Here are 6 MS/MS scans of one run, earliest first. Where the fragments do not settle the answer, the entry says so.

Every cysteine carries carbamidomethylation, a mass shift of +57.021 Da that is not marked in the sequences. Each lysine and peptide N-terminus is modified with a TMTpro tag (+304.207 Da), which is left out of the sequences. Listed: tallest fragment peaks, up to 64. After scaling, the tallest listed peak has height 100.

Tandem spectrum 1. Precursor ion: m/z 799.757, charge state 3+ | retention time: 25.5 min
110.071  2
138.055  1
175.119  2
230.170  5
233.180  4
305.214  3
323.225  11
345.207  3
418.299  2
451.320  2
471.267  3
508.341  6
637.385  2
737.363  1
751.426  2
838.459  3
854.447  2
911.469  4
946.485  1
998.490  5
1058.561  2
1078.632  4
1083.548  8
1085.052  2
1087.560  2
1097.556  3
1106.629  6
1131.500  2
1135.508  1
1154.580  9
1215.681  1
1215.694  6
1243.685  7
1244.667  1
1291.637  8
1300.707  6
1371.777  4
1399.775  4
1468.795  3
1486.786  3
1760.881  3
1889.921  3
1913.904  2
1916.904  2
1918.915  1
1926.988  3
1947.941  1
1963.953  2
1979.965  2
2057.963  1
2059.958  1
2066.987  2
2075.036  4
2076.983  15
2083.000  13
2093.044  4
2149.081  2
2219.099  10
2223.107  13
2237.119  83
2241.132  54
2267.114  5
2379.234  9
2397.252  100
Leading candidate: SSEESTEKGPTGQPQAR (0.60)
Peak assignments: [(2397.252, "parent"), (911.469, "y9"), (305.214, "cleaved tag"), (471.267, "y4"), (1926.988, "b13"), (1486.786, "b8"), (175.119, "y1"), (854.447, "y8"), (737.363, "b4")]

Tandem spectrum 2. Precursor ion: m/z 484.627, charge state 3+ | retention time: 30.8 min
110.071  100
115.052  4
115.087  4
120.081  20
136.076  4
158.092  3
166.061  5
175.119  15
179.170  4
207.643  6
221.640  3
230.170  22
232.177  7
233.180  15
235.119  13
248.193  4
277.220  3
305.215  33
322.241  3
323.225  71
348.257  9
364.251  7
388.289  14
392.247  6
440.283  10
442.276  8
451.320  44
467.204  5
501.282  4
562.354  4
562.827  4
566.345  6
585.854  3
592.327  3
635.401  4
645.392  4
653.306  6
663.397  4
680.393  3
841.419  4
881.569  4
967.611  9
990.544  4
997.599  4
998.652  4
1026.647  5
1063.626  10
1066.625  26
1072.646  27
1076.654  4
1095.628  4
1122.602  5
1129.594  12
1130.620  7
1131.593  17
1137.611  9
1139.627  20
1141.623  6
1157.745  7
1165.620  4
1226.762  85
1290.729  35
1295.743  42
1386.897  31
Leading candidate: unidentified

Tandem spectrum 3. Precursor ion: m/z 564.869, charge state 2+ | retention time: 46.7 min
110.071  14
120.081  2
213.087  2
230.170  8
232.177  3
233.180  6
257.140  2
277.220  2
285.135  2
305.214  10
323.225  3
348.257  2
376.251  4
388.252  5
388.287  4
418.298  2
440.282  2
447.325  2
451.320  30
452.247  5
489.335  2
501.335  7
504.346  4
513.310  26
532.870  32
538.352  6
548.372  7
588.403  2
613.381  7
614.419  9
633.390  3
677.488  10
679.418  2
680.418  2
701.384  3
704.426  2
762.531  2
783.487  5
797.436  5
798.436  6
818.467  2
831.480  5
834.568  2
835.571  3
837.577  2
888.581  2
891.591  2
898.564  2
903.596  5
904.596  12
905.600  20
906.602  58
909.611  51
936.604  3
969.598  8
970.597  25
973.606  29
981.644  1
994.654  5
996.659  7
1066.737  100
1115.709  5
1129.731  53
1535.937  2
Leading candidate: not identified

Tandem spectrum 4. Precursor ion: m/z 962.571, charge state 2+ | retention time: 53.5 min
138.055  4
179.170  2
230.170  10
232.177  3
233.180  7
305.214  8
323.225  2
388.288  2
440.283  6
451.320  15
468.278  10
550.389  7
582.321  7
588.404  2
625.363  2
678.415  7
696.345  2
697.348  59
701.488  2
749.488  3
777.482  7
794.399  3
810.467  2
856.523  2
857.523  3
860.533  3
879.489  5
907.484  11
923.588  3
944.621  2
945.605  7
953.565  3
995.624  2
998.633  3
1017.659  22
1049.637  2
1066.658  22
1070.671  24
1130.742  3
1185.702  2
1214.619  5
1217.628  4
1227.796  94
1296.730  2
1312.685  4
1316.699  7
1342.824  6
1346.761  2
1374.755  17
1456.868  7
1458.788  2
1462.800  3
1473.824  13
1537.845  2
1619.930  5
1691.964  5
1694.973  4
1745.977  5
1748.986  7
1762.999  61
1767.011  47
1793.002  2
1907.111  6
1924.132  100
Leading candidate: unknown

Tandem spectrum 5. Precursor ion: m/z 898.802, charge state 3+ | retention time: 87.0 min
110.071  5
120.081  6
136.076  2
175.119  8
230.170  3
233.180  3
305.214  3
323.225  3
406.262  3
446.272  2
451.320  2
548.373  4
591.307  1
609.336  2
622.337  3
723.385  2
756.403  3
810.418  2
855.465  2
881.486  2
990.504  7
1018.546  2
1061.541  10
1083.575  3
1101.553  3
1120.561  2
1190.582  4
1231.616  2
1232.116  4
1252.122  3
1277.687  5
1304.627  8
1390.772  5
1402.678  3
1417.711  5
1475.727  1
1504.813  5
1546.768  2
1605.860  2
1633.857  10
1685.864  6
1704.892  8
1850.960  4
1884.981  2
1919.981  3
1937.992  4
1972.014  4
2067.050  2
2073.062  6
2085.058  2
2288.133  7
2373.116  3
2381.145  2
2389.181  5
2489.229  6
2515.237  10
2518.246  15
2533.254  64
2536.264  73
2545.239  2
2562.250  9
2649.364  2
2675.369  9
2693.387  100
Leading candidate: unidentified

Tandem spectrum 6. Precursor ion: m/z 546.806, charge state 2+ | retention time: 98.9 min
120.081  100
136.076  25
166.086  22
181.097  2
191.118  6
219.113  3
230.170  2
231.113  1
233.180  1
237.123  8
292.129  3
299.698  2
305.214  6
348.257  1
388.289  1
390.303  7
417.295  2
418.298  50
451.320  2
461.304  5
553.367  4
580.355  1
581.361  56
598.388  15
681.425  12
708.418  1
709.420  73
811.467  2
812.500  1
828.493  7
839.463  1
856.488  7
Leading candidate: no peptide assigned

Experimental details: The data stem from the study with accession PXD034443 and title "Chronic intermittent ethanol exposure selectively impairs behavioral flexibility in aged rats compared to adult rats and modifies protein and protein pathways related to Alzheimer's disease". Sample from Rattus norvegicus. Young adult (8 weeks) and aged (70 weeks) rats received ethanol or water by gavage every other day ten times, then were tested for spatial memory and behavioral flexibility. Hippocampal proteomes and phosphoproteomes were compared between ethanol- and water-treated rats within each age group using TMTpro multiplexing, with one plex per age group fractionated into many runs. Recorded for this sample: material: hippocampus; time: aged (70 weeks old at start); tmt mix: ethanol gavage and water gavage rats; fraction: 15. Proteolytic enzyme: trypsin. Recorded on Q Exactive HF.